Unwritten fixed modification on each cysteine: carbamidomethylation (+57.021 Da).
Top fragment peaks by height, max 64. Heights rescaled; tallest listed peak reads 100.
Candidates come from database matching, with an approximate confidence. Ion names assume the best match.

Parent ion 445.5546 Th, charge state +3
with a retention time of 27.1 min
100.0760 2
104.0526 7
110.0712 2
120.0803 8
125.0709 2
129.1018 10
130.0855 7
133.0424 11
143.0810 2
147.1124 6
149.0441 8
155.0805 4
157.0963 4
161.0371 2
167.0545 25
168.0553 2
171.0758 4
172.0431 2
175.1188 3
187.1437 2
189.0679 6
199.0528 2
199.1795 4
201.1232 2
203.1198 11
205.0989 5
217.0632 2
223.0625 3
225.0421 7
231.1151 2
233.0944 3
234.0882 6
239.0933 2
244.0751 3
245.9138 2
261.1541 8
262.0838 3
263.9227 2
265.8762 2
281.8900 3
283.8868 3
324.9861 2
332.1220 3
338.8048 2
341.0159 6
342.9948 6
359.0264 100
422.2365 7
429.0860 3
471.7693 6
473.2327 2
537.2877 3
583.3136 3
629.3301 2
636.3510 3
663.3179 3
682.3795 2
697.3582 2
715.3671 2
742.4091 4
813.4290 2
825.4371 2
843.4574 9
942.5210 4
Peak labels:
147.1124 y1 +K
261.1541 y3 +GG
473.2327 y5 +PD
629.3301 y6 +R
742.4091 y7 +L
843.4574 y8 +T
422.2365 y8(2+)
942.5210 y9 +V
471.7693 y9(2+)
537.2877 y10(2+) +M
262.0838 b2 +CT
129.1018 y1-H2O
130.0855 y1-NH3
825.4371 y8-H2O
244.0751 b2-H2O
133.0424 a1
234.0882 a2
104.0526 imm. M
Candidate peptides:
#1 CTMVTLRPDGGK | 0.99
PTMs: only the fixed ones; Molecular formula: C54H95N17O18S2; Mass error: -4.7 ppm; Matched intensity: 27%; Species: Nitrospira moscoviensis; Neutral mass: 1333.642 Da

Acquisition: Sample from Nitrospira moscoviensis. Recorded for this sample: run type: fraction series; strain: M-1; genome: NZ_CP011801.1; material: cells; medium: NOB mineral salts medium with nitrite; setting: membrane bioreactor, steady state; extract: soluble protein fraction, high pH reversed-phase fractionated; fraction: high pH fraction 4. Protease: trypsin. MS/MS acquired on Q Exactive.